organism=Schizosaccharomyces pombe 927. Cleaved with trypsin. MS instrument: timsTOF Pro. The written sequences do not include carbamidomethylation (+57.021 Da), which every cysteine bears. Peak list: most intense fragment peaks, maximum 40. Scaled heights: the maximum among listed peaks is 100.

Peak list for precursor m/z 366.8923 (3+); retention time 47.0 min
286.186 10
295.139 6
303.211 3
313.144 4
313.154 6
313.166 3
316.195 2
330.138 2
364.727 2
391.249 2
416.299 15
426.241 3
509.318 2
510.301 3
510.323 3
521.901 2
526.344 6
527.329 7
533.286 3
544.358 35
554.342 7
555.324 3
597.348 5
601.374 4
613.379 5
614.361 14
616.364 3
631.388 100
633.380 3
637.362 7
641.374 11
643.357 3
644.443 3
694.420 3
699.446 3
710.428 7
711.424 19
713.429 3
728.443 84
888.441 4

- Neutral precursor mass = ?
  Applying (m/z − 1.00728) × 3 yields 1097.655 Da.

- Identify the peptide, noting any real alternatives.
  SIGLPSQIKR 99%

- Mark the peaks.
  303.211 y2 +KR
416.299 y3 +I
544.358 y4 +Q
631.388 y5 +S
316.195 y5 2+
728.443 y6 +P
364.727 y6 2+
555.324 b6
286.186 y2-NH3
526.344 y4-H2O
527.329 y4-NH3
613.379 y5-H2O
614.361 y5-NH3
710.428 y6-H2O
711.424 y6-NH3
295.139 internal PSQ-H2O
313.154 internal PSQ

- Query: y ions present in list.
  y2, y3, y4, y5 and y6.

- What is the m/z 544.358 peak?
  Identity of m/z 544.358: y4 - the last 4 residues (QIKR), charge 1+.

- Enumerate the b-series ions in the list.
  b6.